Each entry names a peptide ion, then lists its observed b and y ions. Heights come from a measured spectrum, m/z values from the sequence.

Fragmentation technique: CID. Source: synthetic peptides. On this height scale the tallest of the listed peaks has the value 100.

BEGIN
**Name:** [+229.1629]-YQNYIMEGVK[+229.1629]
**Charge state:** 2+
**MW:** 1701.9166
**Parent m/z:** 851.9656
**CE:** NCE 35
# m/z RelativeIntensity Ion
376.276 100 y1
393.234 32 b1
453.270 1 y6²⁺
475.344 9 y2
521.292 29 b2
532.366 92 y3
591.823 2 y8²⁺
635.335 46 b3
661.408 41 y4
792.449 80 y5
798.398 67 b4
905.533 53 y6
911.482 71 b5
1042.523 41 b6
1068.596 35 y7
1171.566 78 b7
1182.639 35 y8
1228.587 21 b8
1310.698 28 y9
1327.655 36 b9
END

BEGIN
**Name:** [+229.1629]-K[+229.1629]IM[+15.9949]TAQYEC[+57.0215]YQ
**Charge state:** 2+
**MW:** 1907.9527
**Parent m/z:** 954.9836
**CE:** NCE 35
# m/z RelativeIntensity Ion
310.140 4 y2
470.170 6 y3
510.320 1 b5²⁺
574.349 16 b6²⁺
587.428 17 b1
655.881 21 b7²⁺
700.512 14 b2
720.402 66 b8²⁺
762.276 9 y5
800.417 88 b9²⁺
847.548 12 b3
881.949 100 b10²⁺
890.335 19 y6
1019.632 17 b5
1062.420 3 y8
1147.691 21 b6
1209.455 2 y9
1310.754 13 b7
1322.539 4 y10
1439.797 19 b8
1599.828 4 b9
1762.891 2 b10
END

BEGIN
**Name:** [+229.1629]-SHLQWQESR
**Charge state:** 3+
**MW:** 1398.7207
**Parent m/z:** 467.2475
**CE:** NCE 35
# m/z RelativeIntensity Ion
175.119 3 y1
227.634 7 b2²⁺
260.130 1 y4²⁺
262.151 45 y2
284.176 11 b3²⁺
317.202 2 b1
348.206 78 b4²⁺
353.169 8 y5²⁺
391.194 21 y3
417.199 8 y6²⁺
441.245 18 b5²⁺
454.261 83 b2
505.274 26 b6²⁺
519.252 35 y4
567.345 49 b3
569.796 46 b7²⁺
613.312 4 b8²⁺
695.404 23 b4
705.331 100 y5
833.390 18 y6
881.483 4 b5
946.474 1 y7
END

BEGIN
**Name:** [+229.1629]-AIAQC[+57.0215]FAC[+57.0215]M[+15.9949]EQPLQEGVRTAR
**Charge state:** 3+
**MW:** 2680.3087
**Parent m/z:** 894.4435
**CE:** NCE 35
# m/z RelativeIntensity Ion
330.201 100 y6²⁺
991.523 100 b7
1191.062 100 y20²⁺
1254.691 100 y11
END

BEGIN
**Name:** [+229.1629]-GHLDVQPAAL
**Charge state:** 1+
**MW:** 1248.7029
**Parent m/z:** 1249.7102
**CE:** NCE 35
# m/z RelativeIntensity Ion
424.251 5 b2
537.335 7 b3
652.362 54 b4
751.430 27 b5
879.489 100 b6
963.526 3 y9
976.541 3 b7
1047.578 16 b8
1118.616 32 b9
END

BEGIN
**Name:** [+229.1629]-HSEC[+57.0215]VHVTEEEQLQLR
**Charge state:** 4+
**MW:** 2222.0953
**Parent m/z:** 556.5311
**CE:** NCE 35
# m/z RelativeIntensity Ion
175.119 7 y1
208.634 3 y3²⁺
227.634 1 b2²⁺
265.176 3 y4²⁺
288.203 16 y2
292.156 3 b3²⁺
327.159 1 b6³⁺
329.206 7 y5²⁺
360.182 3 b7³⁺
367.229 3 b1
372.171 4 b4²⁺
393.727 9 y6²⁺
416.262 57 y3
436.878 7 b9³⁺
454.261 6 b2
458.248 6 y7²⁺
461.241 10 y11³⁺
479.893 46 b10³⁺
490.234 24 b6²⁺
494.263 10 y12³⁺
522.770 96 y8²⁺
529.346 100 y4
539.769 29 b7²⁺
547.607 75 y13³⁺
565.593 34 b12³⁺
573.293 7 y9²⁺
583.304 7 b3
590.293 12 b8²⁺
603.288 24 b13³⁺
619.632 6 y15³⁺
622.828 12 y10²⁺
645.974 18 b14³⁺
654.814 26 b9²⁺
657.404 35 y5
683.668 9 b15³⁺
691.357 4 y11²⁺
719.335 75 b10²⁺
740.891 3 y12²⁺
743.334 3 b4
783.856 66 b11²⁺
786.447 10 y6
820.907 3 y13²⁺
842.403 3 b5
847.886 81 b12²⁺
904.428 4 b13²⁺
915.489 1 y7
968.457 3 b14²⁺
END

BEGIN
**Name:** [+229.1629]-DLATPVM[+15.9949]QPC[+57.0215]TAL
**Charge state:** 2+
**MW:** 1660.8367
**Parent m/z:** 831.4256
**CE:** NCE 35
# m/z RelativeIntensity Ion
345.197 12 b1
458.281 5 b2
529.318 26 b3
561.270 29 y5
630.366 100 b4
689.329 12 y6
727.419 3 b5
836.364 7 y7
935.432 1 y8
973.523 15 b7
1032.485 90 y9
1101.581 46 b8
1133.533 21 y10
1204.570 3 y11
1317.654 5 y12
1358.665 2 b10
END

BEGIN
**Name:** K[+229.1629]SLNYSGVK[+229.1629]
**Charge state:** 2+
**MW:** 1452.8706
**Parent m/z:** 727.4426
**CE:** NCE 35
# m/z RelativeIntensity Ion
310.202 3 y4²⁺
376.276 100 y1
391.734 2 y5²⁺
418.247 3 b5²⁺
445.297 18 b2
461.763 1 b6²⁺
475.344 9 y2
490.274 4 b7²⁺
505.298 10 y7²⁺
532.366 41 y3
539.808 8 b8²⁺
548.814 3 y8²⁺
558.381 19 b3
619.398 49 y4
672.424 39 b4
782.461 32 y5
835.488 36 b5
896.504 27 y6
922.520 25 b6
979.541 24 b7
1009.588 24 y7
1078.609 75 b8
1096.620 26 y8
END

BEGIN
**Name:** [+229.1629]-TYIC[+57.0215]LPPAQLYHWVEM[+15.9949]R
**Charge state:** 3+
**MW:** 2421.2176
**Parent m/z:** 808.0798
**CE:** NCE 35
# m/z RelativeIntensity Ion
322.154 11 y2
331.218 4 b1
437.205 7 y6²⁺
451.197 4 y3
494.281 7 b2
518.737 11 y7²⁺
550.265 7 y4
575.279 4 y8²⁺
607.365 14 b3
639.308 4 y9²⁺
723.353 11 y11²⁺
736.345 25 y5
767.396 46 b4
771.880 50 y12²⁺
828.422 7 y13²⁺
843.947 29 b12²⁺
873.404 21 y6
880.480 100 b5
908.437 7 y14²⁺
936.987 18 b13²⁺
964.979 4 y15²⁺
986.521 21 b14²⁺
1036.467 21 y7
1046.511 7 y16²⁺
1051.043 57 b15²⁺
1124.560 14 b16²⁺
1145.623 7 b8
1149.551 11 y8
1273.681 7 b9
1277.609 7 y9
1386.765 7 b10
1445.699 7 y11
1542.752 7 y12
1549.829 11 b11
END

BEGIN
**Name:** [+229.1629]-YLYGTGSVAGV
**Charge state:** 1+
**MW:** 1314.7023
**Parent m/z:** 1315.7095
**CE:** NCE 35
# m/z RelativeIntensity Ion
393.234 6 b1
506.318 17 b2
647.336 1 y8
669.381 29 b3
726.402 14 b4
810.399 4 y9
827.450 20 b5
884.472 16 b6
923.483 4 y10
971.504 50 b7
1070.572 65 b8
1141.609 100 b9
1198.631 34 b10
END

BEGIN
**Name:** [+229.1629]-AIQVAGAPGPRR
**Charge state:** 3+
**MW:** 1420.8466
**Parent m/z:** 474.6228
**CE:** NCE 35
# m/z RelativeIntensity Ion
175.119 22 y1
214.640 3 y3²⁺
243.151 2 y4²⁺
291.677 100 y5²⁺
301.207 10 b1
327.196 11 y6²⁺
355.706 22 y7²⁺
391.225 13 y8²⁺
414.291 21 b2
428.273 8 y3
440.759 7 y9²⁺
485.294 8 y4
504.789 6 y10²⁺
542.350 90 b3
561.331 25 y11²⁺
582.347 76 y5
624.375 87 b11²⁺
641.418 55 b4
653.384 3 y6
710.406 19 y7
712.456 12 b5
769.477 48 b6
781.443 6 y8
840.514 37 b7
994.588 1 b9
END

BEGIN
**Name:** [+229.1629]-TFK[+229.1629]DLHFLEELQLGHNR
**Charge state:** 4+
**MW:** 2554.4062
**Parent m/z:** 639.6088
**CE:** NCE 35
# m/z RelativeIntensity Ion
213.614 2 y3²⁺
242.125 3 y4²⁺
289.162 4 y2
298.667 3 y5²⁺
322.842 1 y8³⁺
331.218 2 b1
362.696 2 y6²⁺
365.856 2 y9³⁺
400.910 15 b6³⁺
403.551 2 y10³⁺
418.276 2 b3²⁺
419.238 7 y7²⁺
426.221 12 y3
449.932 20 b7³⁺
475.789 41 b4²⁺
478.286 6 b2
483.242 52 y4
487.627 18 b8³⁺
498.260 5 y12³⁺
530.641 44 b9³⁺
532.331 30 b5²⁺
535.955 7 y13³⁺
548.281 4 y9²⁺
574.297 100 y14³⁺
596.326 46 y5
600.861 54 b6²⁺
604.823 12 y10²⁺
611.350 68 b11³⁺
654.036 31 b12³⁺
674.395 13 b7²⁺
678.357 9 y11²⁺
691.731 13 b13³⁺
693.383 3 y15³⁺
710.738 4 b14³⁺
724.385 26 y6
730.937 14 b8²⁺
742.406 4 y16³⁺
746.886 5 y12²⁺
756.424 16 b15³⁺
794.439 20 b16³⁺
795.458 12 b9²⁺
803.428 11 y13²⁺
835.544 11 b3
837.469 2 y7
859.980 31 b10²⁺
916.522 16 b11²⁺
950.571 3 b4
966.512 10 y8
980.551 13 b12²⁺
1037.093 3 b13²⁺
1065.604 9 b14²⁺
1095.554 5 y9
1191.155 1 b16²⁺
1355.707 1 y11
END

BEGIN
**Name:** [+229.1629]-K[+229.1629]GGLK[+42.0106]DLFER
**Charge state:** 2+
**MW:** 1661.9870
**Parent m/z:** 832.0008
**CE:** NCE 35
# m/z RelativeIntensity Ion
451.230 2 y3
492.834 3 b5²⁺
550.347 39 b6²⁺
564.314 94 y4
587.428 15 b1
606.889 14 b7²⁺
644.450 6 b2
679.341 6 y5
680.424 15 b8²⁺
701.471 5 b3
744.945 18 b9²⁺
814.555 11 b4
849.446 2 y6
962.531 2 y7
984.661 8 b5
1019.552 4 y8
1076.573 23 y9
1099.688 100 b6
1212.772 4 b7
1359.840 4 b8
1488.883 19 b9
END

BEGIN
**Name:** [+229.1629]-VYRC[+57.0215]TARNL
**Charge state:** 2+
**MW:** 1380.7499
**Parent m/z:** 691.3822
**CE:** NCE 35
# m/z RelativeIntensity Ion
329.239 5 b1
402.246 2 y3
473.283 4 y4
490.763 3 b6²⁺
492.302 3 b2
527.267 3 y8²⁺
568.813 56 b7²⁺
574.331 4 y5
625.835 100 b8²⁺
648.403 14 b3
734.361 6 y6
909.481 2 b5
980.518 3 b6
1053.526 1 y8
1136.620 1 b7
END